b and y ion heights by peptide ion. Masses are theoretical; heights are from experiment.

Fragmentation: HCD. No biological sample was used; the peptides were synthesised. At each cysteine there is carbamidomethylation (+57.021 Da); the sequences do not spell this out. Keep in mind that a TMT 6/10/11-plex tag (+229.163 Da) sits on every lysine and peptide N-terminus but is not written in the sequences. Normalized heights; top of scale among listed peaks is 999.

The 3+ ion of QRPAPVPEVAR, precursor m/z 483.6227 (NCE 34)
175.119;490 <y1>|246.156;30 <y2>
257.669;430 <b2++>|286.164;280 <y5++>
341.714;170 <b4++>|345.224;260 <y3>
358.229;40 <b1>|384.224;60 <y7++>
390.240;130 <b5++>|439.774;410 <b6++>
468.269;20 <y9++>|474.267;80 <y4>
488.301;50 <b7++>|514.330;70 <b2>
546.320;20 <y10++>|552.822;999 <b8++>
571.320;879 <y5>|602.356;440 <b9++>
637.875;380 <b10++>|670.388;60 <y6>
682.420;20 <b4>|767.441;290 <y7>
838.478;20 <y8>|878.541;50 <b6>
935.531;180 <y9>|1104.636;20 <b8>

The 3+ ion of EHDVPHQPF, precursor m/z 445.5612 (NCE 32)
166.086;90 <y1>|248.639;220 <b2++>
263.139;679 <y2>|306.153;589 <b3++>
355.687;260 <b4++>|359.213;160 <b1>
391.198;20 <y3>|404.214;160 <b5++>
472.743;250 <b6++>|496.272;130 <b2>
528.257;30 <y4>|536.772;80 <b7++>
611.299;939 <b3>|625.309;50 <y5>
710.367;999 <b4>|724.378;10 <y6>
807.420;40 <b5>|944.479;70 <b6>

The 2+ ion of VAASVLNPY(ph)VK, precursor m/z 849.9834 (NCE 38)
329.239;529 <b1>|376.276;659 <y1>
400.276;450 <b2>|471.313;390 <b3>
475.344;230 <y2>|558.345;629 <b4>
657.413;509 <b5>|718.374;50 <y3>
770.497;509 <b6>|815.427;999 <y4>
884.540;579 <b7>|929.469;290 <y5>
1042.554;170 <y6>|1141.622;40 <y7>
1228.654;60 <y8>|1299.691;30 <y9>
1370.728;70 <y10>

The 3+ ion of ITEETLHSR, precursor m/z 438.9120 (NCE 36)
175.119;270 <y1>|200.109;390 <y3++>
256.651;110 <y4++>|262.151;410 <y2>
307.174;70 <y5++>|343.254;270 <b1>
371.696;10 <y6++>|399.210;999 <y3>
444.302;320 <b2>|512.294;380 <y4>
570.809;10 <b8++>|573.345;559 <b3>
613.342;250 <y5>|702.387;470 <b4>
742.384;80 <y6>|803.435;230 <b5>
871.427;10 <y7>|916.519;20 <b6>
972.474;30 <y8>